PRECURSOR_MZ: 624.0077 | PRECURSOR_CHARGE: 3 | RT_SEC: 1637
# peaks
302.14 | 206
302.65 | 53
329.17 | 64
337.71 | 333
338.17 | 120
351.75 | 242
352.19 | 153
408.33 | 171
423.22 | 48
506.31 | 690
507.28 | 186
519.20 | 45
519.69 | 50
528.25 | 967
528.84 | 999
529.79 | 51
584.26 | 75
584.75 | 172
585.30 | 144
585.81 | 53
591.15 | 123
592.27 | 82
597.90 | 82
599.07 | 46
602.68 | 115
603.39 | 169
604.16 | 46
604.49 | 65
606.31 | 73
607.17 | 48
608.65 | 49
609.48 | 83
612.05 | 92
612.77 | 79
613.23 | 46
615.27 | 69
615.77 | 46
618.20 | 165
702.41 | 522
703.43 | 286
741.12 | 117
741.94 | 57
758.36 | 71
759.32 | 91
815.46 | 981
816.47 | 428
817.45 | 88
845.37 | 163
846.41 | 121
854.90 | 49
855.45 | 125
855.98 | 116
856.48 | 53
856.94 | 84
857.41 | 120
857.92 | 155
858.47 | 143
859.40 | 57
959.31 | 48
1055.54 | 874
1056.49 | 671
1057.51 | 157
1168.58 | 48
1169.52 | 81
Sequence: (+304.21)-SNPVIPISSSNHSAR [99%]
PTMs: a TMTpro tag on the N-terminus
Elemental formula: C73[13C]7H133N23[15N]2O26
Theoretical neutral mass: 1869.0029 Da
Explained intensity: 59%
Protein match: CCR4-NOT transcription complex subunit 4 (CNOT4, O95628)
Protein positions: 309-323
Organism: Homo sapiens
Precursor neutral mass: 1869.001 Da
Interpreted peaks: 302.14 b3²⁺ | 351.75 b4²⁺ | 408.33 b5²⁺ | 506.31 b2 | 507.28 b2 isotope | 528.25 y10²⁺ | 584.26 y5 | 584.75 y11²⁺ | 603.39 b3 | 618.20 p-H2O³⁺ | 702.41 b4 | 703.43 b4 isotope | 758.36 y7 | 815.46 b5 | 816.47 b5 isotope | 845.37 y8 | 1055.54 y10 | 1056.49 y10 isotope | 1168.58 y11

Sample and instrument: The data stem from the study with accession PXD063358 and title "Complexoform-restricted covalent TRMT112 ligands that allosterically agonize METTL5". Organism(s): Homo sapiens. Conditions of this sample: strain: Ramos; material: cells; extract: streptavidin enrichment of probe-labelled proteins (protein-directed ABPP); method: TMT multiplex, MS3, Orbitrap; multiplexed conditions: DMSO or competitors FWG-1A, FWG-1B, FWG-2A, FWG-2B (50 µM, 3 h) followed by alkyne probes FWG-3A, FWG-3B, FWG-4A, FWG-4B (10 µM, 1 h); fraction: 10. Proteolysis was carried out with trypsin. The method of fragmentation was CID. MS2 resolution: low (0.5 m/z tolerance).